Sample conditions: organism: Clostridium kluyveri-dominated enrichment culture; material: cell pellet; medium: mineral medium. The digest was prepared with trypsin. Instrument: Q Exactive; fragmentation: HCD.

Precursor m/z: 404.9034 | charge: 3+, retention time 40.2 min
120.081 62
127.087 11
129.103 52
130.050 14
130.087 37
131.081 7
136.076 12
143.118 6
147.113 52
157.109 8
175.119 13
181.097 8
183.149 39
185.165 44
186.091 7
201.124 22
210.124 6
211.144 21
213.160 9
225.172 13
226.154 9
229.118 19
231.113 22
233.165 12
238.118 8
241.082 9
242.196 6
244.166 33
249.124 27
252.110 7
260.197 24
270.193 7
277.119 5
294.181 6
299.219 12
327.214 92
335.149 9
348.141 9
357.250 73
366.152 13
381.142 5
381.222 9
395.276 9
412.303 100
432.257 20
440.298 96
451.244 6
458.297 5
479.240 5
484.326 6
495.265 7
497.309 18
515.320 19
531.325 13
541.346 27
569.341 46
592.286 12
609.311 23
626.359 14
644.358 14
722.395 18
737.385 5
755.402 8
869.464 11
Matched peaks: 147.11 y1, 260.20 y2, 357.25 y3, 458.30 y4, 515.32 y5, 644.36 y6, 270.19 b2, 327.21 b3, 440.30 b4, 569.34 b5, 755.40 b7, 129.10 y1-H2O, 130.09 y1-NH3, 497.31 y5-H2O, 869.46 y8-NH3, 127.09 b2-NH3++, 242.20 a2, 299.22 a3, 412.30 a4, 541.35 a5, 183.15 internal PL-CO, 211.14 internal PL
What it could be:
1) RLGLEEGTPLK	high
Mods: none
Error: +0.8 ppm
Bond coverage: 9 of 10
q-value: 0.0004
Observed mass: 1211.688 Da
Residues the ladder does not order: R1-L2